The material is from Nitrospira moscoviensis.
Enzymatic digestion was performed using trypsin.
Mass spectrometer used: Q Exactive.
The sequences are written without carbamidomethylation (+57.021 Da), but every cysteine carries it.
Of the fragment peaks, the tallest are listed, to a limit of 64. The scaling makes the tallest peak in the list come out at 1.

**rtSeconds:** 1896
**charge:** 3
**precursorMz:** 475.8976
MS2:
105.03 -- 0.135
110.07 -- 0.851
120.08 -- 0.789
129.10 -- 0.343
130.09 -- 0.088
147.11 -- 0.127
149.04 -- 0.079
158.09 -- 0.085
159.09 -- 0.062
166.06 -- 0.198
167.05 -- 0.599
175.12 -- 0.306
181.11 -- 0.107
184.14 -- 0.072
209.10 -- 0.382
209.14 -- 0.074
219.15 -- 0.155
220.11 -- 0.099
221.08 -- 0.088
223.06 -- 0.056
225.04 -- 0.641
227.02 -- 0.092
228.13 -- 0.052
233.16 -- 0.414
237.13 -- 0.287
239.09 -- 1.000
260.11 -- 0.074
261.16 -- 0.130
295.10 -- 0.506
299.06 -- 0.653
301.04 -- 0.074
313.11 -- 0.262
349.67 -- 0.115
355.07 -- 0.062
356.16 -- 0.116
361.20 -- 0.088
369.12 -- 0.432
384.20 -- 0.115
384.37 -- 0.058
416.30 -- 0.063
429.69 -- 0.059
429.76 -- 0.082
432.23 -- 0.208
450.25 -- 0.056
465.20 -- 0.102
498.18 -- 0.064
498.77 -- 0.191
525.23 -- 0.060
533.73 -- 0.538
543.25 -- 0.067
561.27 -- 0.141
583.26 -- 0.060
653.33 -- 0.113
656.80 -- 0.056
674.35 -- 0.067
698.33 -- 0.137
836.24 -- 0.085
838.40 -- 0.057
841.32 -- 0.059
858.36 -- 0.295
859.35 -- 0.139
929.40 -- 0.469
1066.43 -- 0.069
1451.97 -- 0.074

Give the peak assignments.
110.07 [imm H] | 120.08 [imm F] | 158.09 [y1-NH3] | 159.09 [imm W] | 175.12 [y1] | 233.16 [a2] | 261.16 [b2] | 349.67 [y5++] | 356.16 [y8+++] | 361.20 [y2] | 384.20 [int. FVH] | 429.69 [y6++] | 432.23 [y3] | 465.20 [y7++] | 498.18 [int. ACHE] | 533.73 [y8++] | 561.27 [y4] | 583.26 [y9++] | 656.80 [y10++] | 698.33 [y5] | 858.36 [y6] | 929.40 [y7]

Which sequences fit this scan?
IFVHACHEAWR
Probability: 99%
Runners-up: nothing close